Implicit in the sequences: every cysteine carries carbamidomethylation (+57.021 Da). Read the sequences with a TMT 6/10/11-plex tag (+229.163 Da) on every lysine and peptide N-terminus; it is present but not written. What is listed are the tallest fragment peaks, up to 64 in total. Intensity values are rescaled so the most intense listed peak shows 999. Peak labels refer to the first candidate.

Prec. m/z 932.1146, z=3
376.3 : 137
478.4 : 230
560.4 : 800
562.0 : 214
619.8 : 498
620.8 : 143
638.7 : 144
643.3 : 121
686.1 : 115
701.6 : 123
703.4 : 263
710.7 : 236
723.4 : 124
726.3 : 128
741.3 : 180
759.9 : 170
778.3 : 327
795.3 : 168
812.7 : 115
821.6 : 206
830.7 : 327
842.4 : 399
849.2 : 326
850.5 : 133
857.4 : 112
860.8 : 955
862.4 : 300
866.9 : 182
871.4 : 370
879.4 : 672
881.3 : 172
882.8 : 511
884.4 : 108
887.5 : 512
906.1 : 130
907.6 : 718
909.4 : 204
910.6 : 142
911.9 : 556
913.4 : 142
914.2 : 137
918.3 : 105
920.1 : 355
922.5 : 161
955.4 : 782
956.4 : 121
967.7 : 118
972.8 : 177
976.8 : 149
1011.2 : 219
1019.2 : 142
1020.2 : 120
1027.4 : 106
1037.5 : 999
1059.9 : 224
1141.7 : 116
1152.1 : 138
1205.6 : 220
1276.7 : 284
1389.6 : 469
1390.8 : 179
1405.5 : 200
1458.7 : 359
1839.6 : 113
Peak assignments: b8 at 1037.5; y3 at 560.4; y6 at 955.4; y14²⁺ at 879.4; y9²⁺ at 619.8; b12 at 1389.6; y5 at 842.4; b13-H3PO4 at 1458.7; b16²⁺ at 920.1; b14-H3PO4²⁺ at 778.3; y14-H3PO4²⁺ or y13²⁺ at 830.7; b11 at 1276.7; y10²⁺ at 703.4; y6²⁺ at 478.4; y18²⁺ at 1059.9; b10 at 1205.6; y10 at 1405.5; y4 at 741.3; b12 isotope at 1390.8; y11²⁺ at 759.9; y12²⁺ at 795.3; b17²⁺ at 976.8; b11²⁺ at 638.7; y1 at 376.3; y4-H2O at 723.4; y6 isotope at 956.4; y4-H3PO4 at 643.3; y8 at 1141.7; b18²⁺ at 1027.4
Putative peptide: DSMNATSTPAALS[Phospho]PSVLTT[Phospho]PSK - fairly high, 95%
PTMs: phosphorylation on S13 and phosphorylation on T19
Formula: C107[13C]8H196N26[15N]2O45P2S
Mass error: -3.4 ppm
Bond coverage: 12 of 21
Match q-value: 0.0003
Protein: Protein HIRA (HIRA, P54198)
Location: 537-558

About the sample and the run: Organism(s): Homo sapiens. Experimental condition: strain: HEK293T; material: cells; extract: phosphopeptide enrichment (Fe-NTA); fraction: 5. The peptides result from digestion with trypsin. Fragmentation by CID; spectra measured on Orbitrap Fusion Lumos. MS2 resolution: low (0.5 m/z tolerance).